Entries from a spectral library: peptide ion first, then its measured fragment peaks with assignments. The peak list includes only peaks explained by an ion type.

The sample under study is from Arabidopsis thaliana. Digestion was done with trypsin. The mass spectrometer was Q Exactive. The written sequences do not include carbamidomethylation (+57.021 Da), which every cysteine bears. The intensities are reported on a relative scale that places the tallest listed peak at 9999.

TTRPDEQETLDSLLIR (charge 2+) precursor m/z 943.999
{1286.592, 9999} = b11, {1528.794, 9696} = y13, {1316.711, 6318} = y11, {601.404, 5717} = y5, {934.992, 4055} = precursor-H2O^2+, {1712.880, 3471} = b15, {571.286, 2949} = b5, {1599.795, 2614} = b14, {1486.706, 2023} = b13, {1187.667, 1782} = y10
{1684.874, 1769} = a15, {834.439, 1188} = y14-NH3^2+, {930.570, 1127} = y8, {957.432, 918} = b8, {1373.629, 906} = b12, {700.329, 867} = b6, {764.901, 862} = y13^2+, {1355.618, 763} = b12-H2O, {1298.710, 712} = y11-H2O, {678.310, 567} = b12-H2O^2+
{687.316, 508} = b12^2+, {842.944, 477} = y14^2+
ID confidence: 99%